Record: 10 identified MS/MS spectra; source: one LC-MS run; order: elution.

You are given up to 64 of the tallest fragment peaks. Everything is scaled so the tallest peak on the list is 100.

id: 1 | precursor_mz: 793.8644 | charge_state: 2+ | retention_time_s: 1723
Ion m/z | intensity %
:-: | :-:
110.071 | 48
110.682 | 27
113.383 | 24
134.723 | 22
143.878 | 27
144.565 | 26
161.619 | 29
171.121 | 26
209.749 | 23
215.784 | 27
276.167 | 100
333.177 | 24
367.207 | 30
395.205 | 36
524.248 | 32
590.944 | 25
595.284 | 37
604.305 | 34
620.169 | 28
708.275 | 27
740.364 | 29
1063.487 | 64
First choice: SAVHEALC(cam)DNVDTR 0.90
Peak annotations: 110.071 = immonium H, 276.167 = y2, 367.207 = a4, 395.205 = b4, 524.248 = b5, 595.284 = b6, 604.305 = y5, 1063.487 = y9

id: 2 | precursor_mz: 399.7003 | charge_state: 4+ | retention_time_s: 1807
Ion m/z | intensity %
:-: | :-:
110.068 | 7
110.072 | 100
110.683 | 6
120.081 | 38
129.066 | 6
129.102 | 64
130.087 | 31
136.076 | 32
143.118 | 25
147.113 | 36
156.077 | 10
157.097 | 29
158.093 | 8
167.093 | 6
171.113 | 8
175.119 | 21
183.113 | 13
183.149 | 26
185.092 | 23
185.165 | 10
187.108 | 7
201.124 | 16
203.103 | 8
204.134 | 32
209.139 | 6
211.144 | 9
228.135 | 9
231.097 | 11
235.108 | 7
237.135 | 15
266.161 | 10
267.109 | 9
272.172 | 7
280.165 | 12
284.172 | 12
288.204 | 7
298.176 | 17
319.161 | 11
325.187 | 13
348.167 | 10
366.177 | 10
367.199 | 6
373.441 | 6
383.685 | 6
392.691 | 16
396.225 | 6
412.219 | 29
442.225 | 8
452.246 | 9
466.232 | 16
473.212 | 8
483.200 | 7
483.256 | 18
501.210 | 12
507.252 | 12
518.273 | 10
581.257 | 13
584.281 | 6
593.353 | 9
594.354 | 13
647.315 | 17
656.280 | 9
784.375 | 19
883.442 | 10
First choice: SPLNATEVHESFHK 0.99
Peak annotations: 110.072 = immonium H, 120.081 = immonium F, 129.102 = y1-H2O, 130.087 = y1-NH3, 147.113 = y1, 157.097 = a2, 183.149 = int. PL-CO, 185.092 = b2, 203.103 = int. TE-CO, 209.139 = int. VH-CO, 211.144 = int. PL, 228.135 = int. LN, 231.097 = int. TE, 235.108 = int. SF, 237.135 = int. VH, 266.161 = y2-H2O, 267.109 = int. HE, 280.165 = b3-H2O, 284.172 = y2, 298.176 = b3, 325.187 = int. PLN, 348.167 = int. EVH-H2O, 366.177 = int. EVH, 383.685 = y6-H2O++, 392.691 = y6++, 396.225 = int. PLNA, 412.219 = b4, 442.225 = y7++, 466.232 = b5-NH3, 483.256 = b5, 501.210 = int. HESF, 518.273 = y4, 584.281 = y10-NH3++, 647.315 = y5, 784.375 = y6, 883.442 = y7

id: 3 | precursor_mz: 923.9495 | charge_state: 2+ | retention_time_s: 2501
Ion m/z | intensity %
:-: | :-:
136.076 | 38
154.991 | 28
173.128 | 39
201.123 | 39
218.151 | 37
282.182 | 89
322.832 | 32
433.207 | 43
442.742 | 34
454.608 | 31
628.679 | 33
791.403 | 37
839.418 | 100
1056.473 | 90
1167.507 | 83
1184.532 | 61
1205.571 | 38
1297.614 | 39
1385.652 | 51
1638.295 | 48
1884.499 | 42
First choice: VTVYSIQGC(cam)PHC(cam)VQAK 0.90
Peak annotations: 136.076 = immonium Y, 173.128 = a2, 201.123 = b2, 218.151 = y2, 282.182 = b3-H2O, 839.418 = y7, 1056.473 = y9, 1167.507 = y10-NH3, 1184.532 = y10, 1297.614 = y11

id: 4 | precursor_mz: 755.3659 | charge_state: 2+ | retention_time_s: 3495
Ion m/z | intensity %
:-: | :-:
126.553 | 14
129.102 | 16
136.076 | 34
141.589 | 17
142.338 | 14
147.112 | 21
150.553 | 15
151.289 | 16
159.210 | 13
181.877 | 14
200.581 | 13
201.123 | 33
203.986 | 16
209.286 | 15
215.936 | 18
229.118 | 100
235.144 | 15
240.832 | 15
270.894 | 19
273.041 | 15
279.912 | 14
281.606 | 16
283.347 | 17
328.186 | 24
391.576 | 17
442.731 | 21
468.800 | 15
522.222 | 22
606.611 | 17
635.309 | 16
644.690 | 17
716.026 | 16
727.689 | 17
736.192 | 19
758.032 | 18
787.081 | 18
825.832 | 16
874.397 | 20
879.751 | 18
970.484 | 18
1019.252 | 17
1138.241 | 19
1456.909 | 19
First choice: VEVYQQQIDMEK 0.90
Peak annotations: 129.102 = y1-H2O, 136.076 = immonium Y, 147.112 = y1, 201.123 = a2, 229.118 = b2, 328.186 = b3, 522.222 = y4, 635.309 = y5, 874.397 = y7-NH3

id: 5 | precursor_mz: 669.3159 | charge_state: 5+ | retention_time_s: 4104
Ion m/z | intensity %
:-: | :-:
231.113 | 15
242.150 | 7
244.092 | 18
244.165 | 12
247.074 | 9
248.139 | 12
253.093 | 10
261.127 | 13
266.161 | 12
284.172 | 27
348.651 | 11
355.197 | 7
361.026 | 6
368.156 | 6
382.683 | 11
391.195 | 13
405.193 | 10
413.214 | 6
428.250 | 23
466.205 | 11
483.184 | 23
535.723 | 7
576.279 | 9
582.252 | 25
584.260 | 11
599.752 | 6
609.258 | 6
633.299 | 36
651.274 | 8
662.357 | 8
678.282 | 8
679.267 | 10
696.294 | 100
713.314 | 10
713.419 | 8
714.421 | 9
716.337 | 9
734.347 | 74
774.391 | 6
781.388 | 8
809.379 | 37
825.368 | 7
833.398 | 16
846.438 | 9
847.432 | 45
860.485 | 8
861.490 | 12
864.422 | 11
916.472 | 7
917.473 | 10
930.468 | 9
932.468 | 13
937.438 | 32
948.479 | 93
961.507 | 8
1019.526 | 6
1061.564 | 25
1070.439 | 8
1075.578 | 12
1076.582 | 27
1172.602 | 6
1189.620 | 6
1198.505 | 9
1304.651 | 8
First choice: TEHDVNIQFPEKNDENQDQITITGYEHK 0.99
Peak annotations: 242.150 = int. IQ, 244.092 = int. EN, 253.093 = int. HD, 266.161 = y2-H2O, 284.172 = y2, 348.651 = b6++, 355.197 = int. PEK, 368.156 = b3, 405.193 = b7++, 413.214 = y3, 466.205 = int. HDVN, 483.184 = b4, 576.279 = y4, 582.252 = b5, 633.299 = y5, 678.282 = b6-H2O, 679.267 = b6-NH3, 696.294 = b6, 713.314 = int. PEKNDE, 716.337 = y6-H2O, 734.347 = y6, 781.388 = a7, 809.379 = b7, 847.432 = y7, 930.468 = y8-H2O, 937.438 = b8, 948.479 = y8, 1061.564 = y9, 1172.602 = y10-NH3, 1189.620 = y10, 1304.651 = y11

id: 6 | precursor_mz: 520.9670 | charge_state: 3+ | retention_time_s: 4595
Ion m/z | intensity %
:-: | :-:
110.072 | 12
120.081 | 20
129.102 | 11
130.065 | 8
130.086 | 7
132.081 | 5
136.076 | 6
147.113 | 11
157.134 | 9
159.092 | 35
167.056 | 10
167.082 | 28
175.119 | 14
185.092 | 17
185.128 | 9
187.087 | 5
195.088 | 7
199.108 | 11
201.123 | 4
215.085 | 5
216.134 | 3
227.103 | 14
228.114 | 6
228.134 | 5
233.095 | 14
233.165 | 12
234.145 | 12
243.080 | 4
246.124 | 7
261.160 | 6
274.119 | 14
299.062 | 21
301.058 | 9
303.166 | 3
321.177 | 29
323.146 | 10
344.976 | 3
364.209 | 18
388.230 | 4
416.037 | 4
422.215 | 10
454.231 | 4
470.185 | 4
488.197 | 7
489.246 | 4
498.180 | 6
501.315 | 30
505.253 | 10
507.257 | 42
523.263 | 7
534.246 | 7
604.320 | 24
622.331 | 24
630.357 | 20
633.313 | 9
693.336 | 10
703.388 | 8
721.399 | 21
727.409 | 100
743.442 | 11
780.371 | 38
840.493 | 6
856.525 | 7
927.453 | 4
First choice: GHQVTVVIPEINVR 0.99
Peak annotations: 110.072 = immonium H, 175.119 = y1, 195.088 = b2, 323.146 = b3, 364.209 = y6++, 388.230 = y3, 422.215 = b4, 454.231 = int. PEIN, 501.315 = y4, 505.253 = b5-H2O, 523.263 = b5, 604.320 = b6-H2O, 622.331 = b6, 630.357 = y5, 703.388 = b7-H2O, 721.399 = b7, 727.409 = y6, 840.493 = y7

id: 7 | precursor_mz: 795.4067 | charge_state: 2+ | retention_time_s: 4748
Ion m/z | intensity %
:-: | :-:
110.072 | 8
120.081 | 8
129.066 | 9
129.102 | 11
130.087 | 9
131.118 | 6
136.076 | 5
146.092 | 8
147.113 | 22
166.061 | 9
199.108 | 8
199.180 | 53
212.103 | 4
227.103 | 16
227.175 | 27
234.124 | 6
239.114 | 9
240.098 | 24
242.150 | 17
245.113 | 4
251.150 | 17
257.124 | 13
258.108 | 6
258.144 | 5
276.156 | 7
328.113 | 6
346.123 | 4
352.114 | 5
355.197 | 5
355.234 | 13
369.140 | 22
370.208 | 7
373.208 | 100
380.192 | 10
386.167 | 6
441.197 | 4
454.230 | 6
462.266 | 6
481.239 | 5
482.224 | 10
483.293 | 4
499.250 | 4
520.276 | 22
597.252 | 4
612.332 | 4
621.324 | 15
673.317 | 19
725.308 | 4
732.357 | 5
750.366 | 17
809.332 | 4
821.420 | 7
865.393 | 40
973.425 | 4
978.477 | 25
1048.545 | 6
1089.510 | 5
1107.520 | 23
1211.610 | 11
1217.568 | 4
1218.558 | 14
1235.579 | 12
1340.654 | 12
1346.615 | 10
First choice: ILQQEIDETFPEK 0.99
Peak annotations: 120.081 = immonium F, 129.102 = y1-H2O, 130.087 = y1-NH3, 147.113 = y1, 199.108 = int. PE-CO, 199.180 = a2, 227.103 = int. PE, 227.175 = b2, 240.098 = int. QE-H2O, 242.150 = int. LQ, 257.124 = int. QQ, 258.108 = int. QE, 258.144 = y2-H2O, 276.156 = y2, 328.113 = int. DET-H2O, 346.123 = int. DET, 355.197 = y3-H2O, 355.234 = b3, 370.208 = int. LQQ, 373.208 = y3, 386.167 = int. QQE, 483.293 = b4, 499.250 = int. LQQE, 520.276 = y4, 612.332 = b5, 621.324 = y5, 673.317 = y11-H2O++, 732.357 = y6-H2O, 750.366 = y6, 865.393 = y7, 978.477 = y8, 1089.510 = y9-H2O, 1107.520 = y9, 1217.568 = y10-H2O, 1218.558 = y10-NH3, 1235.579 = y10, 1346.615 = y11-NH3

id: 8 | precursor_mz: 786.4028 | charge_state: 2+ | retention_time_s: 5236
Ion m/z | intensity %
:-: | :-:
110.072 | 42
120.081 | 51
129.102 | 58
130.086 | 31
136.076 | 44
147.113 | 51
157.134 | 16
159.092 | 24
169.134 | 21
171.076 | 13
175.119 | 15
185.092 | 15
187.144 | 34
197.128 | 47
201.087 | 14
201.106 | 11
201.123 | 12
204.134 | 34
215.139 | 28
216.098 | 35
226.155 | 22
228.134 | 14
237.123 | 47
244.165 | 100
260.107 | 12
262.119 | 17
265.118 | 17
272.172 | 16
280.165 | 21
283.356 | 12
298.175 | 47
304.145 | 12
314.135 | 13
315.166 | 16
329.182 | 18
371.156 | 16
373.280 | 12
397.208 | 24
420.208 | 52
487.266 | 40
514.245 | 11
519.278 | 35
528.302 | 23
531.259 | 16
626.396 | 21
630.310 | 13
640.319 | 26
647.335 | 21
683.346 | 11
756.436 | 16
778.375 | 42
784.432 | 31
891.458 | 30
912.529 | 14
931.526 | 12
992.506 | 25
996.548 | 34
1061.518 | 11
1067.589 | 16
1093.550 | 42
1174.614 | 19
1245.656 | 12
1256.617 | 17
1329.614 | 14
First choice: LTTYTTLMQVSEGK 0.99
Peak annotations: 129.102 = y1-H2O, 130.086 = y1-NH3, 136.076 = immonium Y, 147.113 = y1, 187.144 = a2, 197.128 = b2-H2O, 204.134 = y2, 215.139 = b2, 298.175 = b3-H2O, 315.166 = y3-H2O, 420.208 = y4, 519.278 = y5, 630.310 = y6-NH3, 647.335 = y6, 778.375 = y7, 891.458 = y8, 992.506 = y9, 1093.550 = y10, 1256.617 = y11

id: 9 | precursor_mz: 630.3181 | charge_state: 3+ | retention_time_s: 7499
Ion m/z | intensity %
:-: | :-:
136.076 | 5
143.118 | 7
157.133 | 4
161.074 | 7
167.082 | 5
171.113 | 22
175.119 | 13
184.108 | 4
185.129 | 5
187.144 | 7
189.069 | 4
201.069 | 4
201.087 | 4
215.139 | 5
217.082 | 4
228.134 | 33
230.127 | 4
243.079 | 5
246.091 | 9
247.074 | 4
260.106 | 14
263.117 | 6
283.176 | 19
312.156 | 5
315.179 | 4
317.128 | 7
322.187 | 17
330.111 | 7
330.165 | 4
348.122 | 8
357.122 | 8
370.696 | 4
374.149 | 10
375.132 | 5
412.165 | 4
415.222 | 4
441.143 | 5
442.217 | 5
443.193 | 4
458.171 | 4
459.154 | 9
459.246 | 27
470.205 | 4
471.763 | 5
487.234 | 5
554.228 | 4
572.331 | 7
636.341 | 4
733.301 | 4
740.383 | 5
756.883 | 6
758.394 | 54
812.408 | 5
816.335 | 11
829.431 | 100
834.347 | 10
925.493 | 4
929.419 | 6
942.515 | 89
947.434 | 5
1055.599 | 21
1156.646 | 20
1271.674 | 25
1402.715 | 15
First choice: IGGMQMDTILAEGLHFR 0.99
Peak annotations: 143.118 = a2, 157.133 = int. LA-CO, 161.074 = int. GM-CO, 171.113 = b2, 175.119 = y1, 185.129 = int. LA, 187.144 = int. TI-CO, 189.069 = int. GM, 201.087 = int. AE, 215.139 = int. TI, 217.082 = int. DT, 228.134 = b3, 230.127 = y3++, 246.091 = int. GGM, 247.074 = int. MD, 260.106 = int. MQ, 312.156 = int. DTI-H2O, 315.179 = y5++, 317.128 = int. GMQ, 322.187 = y2, 330.111 = int. MDT-H2O, 330.165 = int. DTI, 348.122 = int. MDT, 370.696 = y6-H2O++, 374.149 = int. GGMQ, 375.132 = int. QMD, 415.222 = y7++, 442.217 = y3-NH3, 459.246 = y3, 470.205 = b5-NH3, 471.763 = y8++, 487.234 = b5, 572.331 = y4, 636.341 = y11++, 733.301 = b7, 740.383 = y6-H2O, 756.883 = y13-H2O++, 758.394 = y6, 812.408 = y7-NH3, 816.335 = b8-H2O, 829.431 = y7, 834.347 = b8, 925.493 = y8-NH3, 929.419 = b9-H2O, 942.515 = y8, 947.434 = b9, 1055.599 = y9, 1156.646 = y10, 1271.674 = y11, 1402.715 = y12

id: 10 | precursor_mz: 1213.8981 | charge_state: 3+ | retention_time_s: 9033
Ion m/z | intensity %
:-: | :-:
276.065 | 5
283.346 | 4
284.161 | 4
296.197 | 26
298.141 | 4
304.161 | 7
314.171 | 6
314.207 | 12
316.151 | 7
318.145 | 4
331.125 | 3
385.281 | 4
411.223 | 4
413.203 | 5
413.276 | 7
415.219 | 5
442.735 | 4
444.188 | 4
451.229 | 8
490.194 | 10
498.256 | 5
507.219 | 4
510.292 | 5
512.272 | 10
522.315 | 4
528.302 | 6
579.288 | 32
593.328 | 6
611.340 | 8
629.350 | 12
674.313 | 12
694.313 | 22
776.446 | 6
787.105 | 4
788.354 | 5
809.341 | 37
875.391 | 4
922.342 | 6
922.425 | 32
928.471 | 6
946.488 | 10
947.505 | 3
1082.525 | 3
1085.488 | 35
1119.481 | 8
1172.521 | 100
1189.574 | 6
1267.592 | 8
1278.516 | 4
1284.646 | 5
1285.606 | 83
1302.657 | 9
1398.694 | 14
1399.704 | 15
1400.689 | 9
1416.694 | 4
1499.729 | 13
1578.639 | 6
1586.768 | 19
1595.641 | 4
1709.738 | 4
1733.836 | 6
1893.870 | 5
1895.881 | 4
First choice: LTVVDTPGYGDAINSQDC(cam)FSTIISYIDDQFER 0.99
Peak annotations: 276.065 = int. DC(cam), 296.197 = b3-H2O, 298.141 = int. VDT-H2O, 304.161 = y2, 314.171 = int. VVD, 314.207 = b3, 316.151 = int. VDT, 318.145 = int. PGY, 331.125 = int. SQD, 385.281 = a4, 413.203 = int. VDTP, 413.276 = b4, 415.219 = int. TVVD, 451.229 = y3, 490.194 = int. PGYGD, 510.292 = b5-H2O, 528.302 = b5, 579.288 = y4, 611.340 = b6-H2O, 629.350 = b6, 694.313 = y5, 809.341 = y6, 922.425 = y7, 928.471 = b9-H2O, 946.488 = b9, 1085.488 = y8, 1172.521 = y9, 1189.574 = b12, 1267.592 = y10-H2O, 1284.646 = b13-H2O, 1285.606 = y10, 1302.657 = b13, 1398.694 = y11, 1399.704 = y11 iso1, 1416.694 = b14, 1499.729 = y12, 1586.768 = y13, 1733.836 = y14, 1893.870 = y15

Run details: The sample material stems from Dicentrarchus labrax. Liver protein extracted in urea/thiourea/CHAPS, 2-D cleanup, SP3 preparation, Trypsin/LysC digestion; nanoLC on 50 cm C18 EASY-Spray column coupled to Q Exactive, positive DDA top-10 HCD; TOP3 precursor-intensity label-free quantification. Conditions of this sample: material: liver; time: 85 days of feeding. The sample was digested using trypsin. Which instrument? Q Exactive.